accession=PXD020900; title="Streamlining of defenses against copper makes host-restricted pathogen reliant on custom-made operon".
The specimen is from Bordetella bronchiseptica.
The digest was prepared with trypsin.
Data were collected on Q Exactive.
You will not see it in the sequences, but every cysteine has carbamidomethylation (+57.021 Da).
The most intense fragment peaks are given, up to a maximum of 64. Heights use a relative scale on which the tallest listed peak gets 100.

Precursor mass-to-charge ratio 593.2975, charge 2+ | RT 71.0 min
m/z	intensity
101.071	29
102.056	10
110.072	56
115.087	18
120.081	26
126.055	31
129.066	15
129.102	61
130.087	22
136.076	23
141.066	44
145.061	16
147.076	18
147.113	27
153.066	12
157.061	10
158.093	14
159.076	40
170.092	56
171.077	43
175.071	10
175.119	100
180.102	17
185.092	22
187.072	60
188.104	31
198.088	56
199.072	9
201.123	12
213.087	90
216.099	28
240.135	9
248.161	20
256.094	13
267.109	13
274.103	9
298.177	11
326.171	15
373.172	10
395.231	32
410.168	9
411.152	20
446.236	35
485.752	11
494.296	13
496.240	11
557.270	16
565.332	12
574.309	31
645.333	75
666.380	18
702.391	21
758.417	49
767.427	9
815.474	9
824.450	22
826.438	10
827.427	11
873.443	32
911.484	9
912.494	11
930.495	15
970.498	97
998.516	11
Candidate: QSPDIAQGVDR 0.99
Formula: C48H80N16O19; Share of listed intensity explained: 37%; From protein: S-adenosylmethionine synthase (metK, Q7WQX8); Residues: 101-111
Explained peaks: y(1) = 175.119; y(4) = 446.236; y(6) = 645.333; y(7) = 758.417; y(8) = 873.443; y(9) = 970.498; y(9)^2 = 485.752; b(2) = 216.099; y(1)-NH3 = 158.093; y(5)-NH3 = 557.270; b(2)-H2O = 198.088; b(2)-NH3 = 199.072; b(4)-H2O = 410.168; b(4)-NH3 = 411.152; a(1) = 101.071; a(2) = 188.104; PDI internal = 326.171